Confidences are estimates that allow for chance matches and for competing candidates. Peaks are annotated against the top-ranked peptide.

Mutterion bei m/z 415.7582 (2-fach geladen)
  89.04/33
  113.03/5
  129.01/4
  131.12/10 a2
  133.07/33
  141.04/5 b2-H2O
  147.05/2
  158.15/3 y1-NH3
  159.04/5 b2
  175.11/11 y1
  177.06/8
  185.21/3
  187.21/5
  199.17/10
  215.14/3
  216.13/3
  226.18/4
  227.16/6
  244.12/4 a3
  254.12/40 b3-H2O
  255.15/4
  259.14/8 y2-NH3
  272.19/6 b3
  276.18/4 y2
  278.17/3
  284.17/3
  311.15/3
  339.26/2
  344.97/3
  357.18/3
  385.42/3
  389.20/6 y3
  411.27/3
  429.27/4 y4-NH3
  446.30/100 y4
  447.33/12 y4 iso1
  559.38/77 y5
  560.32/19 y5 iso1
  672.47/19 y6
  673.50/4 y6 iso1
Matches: {"GTIIGLTR": "50%", "GTILGLTR": "50%"}
These differ only by I and L, which have the same mass.
Measured neutral mass: 829.502 Da

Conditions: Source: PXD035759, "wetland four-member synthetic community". Experimental condition: organism: Ruminiclostridium cellulolyticum + Desulfovibrio vulgaris + Methanospirillum hungatei + Methanosaeta concilii; strain: H10 + Hildenborough + JF-1 + GP6; material: cells (quad-culture cell pellet); medium: modified VM medium with 10 g/L cellulose. Digestion enzyme: trypsin. Spectra were recorded on LTQ Orbitrap Elite using HCD fragmentation. Fragment m/z values are accurate only to about 0.5.